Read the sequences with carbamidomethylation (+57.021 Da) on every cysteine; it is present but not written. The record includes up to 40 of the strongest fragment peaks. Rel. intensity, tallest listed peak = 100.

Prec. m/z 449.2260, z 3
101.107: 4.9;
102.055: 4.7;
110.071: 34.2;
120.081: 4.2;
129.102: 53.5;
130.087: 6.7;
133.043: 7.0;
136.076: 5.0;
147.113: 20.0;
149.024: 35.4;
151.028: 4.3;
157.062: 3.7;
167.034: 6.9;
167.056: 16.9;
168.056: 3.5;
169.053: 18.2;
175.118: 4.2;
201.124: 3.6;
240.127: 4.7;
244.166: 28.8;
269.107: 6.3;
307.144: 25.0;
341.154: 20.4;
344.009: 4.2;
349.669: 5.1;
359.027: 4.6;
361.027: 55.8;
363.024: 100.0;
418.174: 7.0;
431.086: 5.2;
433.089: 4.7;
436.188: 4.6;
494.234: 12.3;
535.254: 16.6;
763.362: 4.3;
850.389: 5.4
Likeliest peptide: KVMHSDIVECK (very strong)
Modified residues: only the fixed ones | Formula: C56H96N16O18S2 | Precursor mass error: +2.4 ppm | Explained intensity: 43% | Taxon: Caenorhabditis elegans
Peak labels: {"147.113": "y1", "307.144": "y2", "436.188": "y3", "535.254": "y4", "763.362": "y6", "850.389": "y7", "494.234": "y8++", "349.669": "b6++", "129.102": "y1-H2O", "130.087": "y1-NH3", "418.174": "y3-H2O", "240.127": "b4-NH3++", "341.154": "b6-NH3++", "101.107": "a1", "102.055": "immonium E", "110.071": "immonium H", "133.043": "immonium C(cam)"}

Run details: Sample: Caenorhabditis elegans. The sample: material: whole animals, neuronal proteins labelled by TurboID; genotype: pan-neuronal pkc-1(A160E) gain of function; pan-neuronal TurboID; time: young adult; extract: streptavidin-enriched proteins, total peptides. enzyme=trypsin. How were the spectra acquired? On Q Exactive HF, using HCD.